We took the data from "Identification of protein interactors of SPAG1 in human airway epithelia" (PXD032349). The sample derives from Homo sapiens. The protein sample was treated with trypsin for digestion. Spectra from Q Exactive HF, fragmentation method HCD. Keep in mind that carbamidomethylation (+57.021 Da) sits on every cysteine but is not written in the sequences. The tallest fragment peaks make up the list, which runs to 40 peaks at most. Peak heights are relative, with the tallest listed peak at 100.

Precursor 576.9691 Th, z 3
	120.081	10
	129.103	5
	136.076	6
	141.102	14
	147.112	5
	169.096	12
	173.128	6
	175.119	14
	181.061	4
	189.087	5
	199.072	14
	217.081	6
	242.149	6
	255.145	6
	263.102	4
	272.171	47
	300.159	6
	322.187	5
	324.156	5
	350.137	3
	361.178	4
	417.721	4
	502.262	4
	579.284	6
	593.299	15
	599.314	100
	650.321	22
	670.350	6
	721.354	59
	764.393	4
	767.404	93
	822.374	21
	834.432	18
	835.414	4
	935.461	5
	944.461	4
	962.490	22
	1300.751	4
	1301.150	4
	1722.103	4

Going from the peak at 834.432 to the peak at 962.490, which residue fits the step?
The residue matching the gap of 128.058 is glutamine (Q), residue mass 128.059.

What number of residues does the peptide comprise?
Length: 17 residues.

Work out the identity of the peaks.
{"599.314": "y5", "767.404": "y7", "721.354": "b8", "272.171": "y2", "962.490": "b10", "650.321": "b7", "834.432": "b9", "141.102": "a2", "175.119": "y1", "169.096": "b2", "255.145": "y2-17", "670.350": "y6", "242.149": "internal LQ", "579.284": "b6", "300.159": "y5^2", "324.156": "internal PPE", "502.262": "y4"}

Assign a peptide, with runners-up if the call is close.
APSPPEAALQPAPTEPR (confidence 0.99)

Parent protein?
Protein kintoun (DNAAF2, Q9NVR5), residues 238 to 254.